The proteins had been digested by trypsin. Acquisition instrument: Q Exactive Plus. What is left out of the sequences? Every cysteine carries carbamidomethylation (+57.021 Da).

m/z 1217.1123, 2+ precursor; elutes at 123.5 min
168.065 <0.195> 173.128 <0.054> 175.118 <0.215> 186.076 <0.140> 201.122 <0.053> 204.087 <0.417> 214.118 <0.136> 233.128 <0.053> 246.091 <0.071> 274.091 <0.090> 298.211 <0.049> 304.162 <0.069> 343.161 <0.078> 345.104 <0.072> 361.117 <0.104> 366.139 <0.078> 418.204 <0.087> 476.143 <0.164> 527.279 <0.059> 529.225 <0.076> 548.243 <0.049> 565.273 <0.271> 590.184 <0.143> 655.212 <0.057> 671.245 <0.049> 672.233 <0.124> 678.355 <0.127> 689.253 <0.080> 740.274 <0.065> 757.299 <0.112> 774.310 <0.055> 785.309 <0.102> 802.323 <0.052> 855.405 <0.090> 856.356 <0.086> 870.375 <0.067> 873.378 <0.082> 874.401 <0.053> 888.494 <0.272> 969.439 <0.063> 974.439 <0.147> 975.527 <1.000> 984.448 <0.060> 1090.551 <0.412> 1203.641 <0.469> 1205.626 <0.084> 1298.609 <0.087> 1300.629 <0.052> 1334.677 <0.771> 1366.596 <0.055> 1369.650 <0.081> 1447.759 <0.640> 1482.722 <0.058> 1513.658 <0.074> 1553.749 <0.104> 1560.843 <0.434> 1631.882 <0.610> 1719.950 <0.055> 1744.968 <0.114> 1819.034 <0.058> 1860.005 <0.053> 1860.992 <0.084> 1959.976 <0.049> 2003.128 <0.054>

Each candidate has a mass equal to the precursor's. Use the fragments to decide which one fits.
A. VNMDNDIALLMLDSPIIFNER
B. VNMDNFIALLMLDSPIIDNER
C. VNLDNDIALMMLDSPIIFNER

A = VNMDNDIALLMLDSPIIFNER.

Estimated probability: 0.99
Interpreted peaks: 175.118 [y1 +R], 304.162 [y2 +E], 418.204 [y3 +N], 565.273 [y4 +F], 678.355 [y5 +I], 888.494 [y7 +PI], 975.527 [y8 +S], 1090.551 [y9 +D], 1203.641 [y10 +L], 1334.677 [y11 +M], 1447.759 [y12 +L], 1560.843 [y13 +L], 1631.882 [y14 +A], 1744.968 [y15 +I], 1860.005 [y16 +D], 214.118 [b2 +VN], 689.253 [b6], 873.378 [b8 +IA], 548.243 [y4-NH3], 671.245 [b6-H2O], 672.233 [b6-NH3], 785.309 [b7-NH3], 856.356 [b8-NH3], 969.439 [b9-NH3], 246.091 [int NM], 298.211 [int IAL], 343.161 [int NDI], 345.104 [int DND], 361.117 [int NMD], 476.143 [int MDND], 1860.992 [y16 13C]